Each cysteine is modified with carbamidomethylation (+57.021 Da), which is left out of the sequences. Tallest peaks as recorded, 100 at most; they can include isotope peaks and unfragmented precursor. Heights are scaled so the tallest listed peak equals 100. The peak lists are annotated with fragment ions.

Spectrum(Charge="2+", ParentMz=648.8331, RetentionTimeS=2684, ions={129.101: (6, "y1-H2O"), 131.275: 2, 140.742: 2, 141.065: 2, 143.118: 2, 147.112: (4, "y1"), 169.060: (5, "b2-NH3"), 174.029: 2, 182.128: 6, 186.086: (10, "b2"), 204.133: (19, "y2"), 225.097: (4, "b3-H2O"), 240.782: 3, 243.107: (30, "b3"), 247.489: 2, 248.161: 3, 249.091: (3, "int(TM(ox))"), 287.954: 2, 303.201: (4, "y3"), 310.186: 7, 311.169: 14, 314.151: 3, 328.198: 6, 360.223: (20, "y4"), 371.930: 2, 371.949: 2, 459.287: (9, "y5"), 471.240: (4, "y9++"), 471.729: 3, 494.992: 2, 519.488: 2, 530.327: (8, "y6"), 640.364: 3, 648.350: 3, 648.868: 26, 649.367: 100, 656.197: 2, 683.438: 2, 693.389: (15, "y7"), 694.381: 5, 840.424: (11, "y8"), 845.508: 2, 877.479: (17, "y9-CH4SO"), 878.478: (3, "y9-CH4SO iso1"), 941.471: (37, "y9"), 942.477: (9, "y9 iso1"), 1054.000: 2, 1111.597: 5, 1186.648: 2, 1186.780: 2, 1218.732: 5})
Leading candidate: ANGITM(ox)YAVGVGK, probability 99%
Formula: C56H93N15O18S | Calculated monoisotopic mass: 1295.6544 Da | Error: -2.1 ppm | Share of listed intensity explained: 49% | Bond coverage: 11 of 12 | Protein: Matrilin-2 (MATN2, O00339) | Location: 784-796 | Residues whose order the peaks leave open: A1-N2

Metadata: The sample material stems from Homo sapiens. The peptides come from proteins digested with trypsin. The data were collected using HCD fragmentation.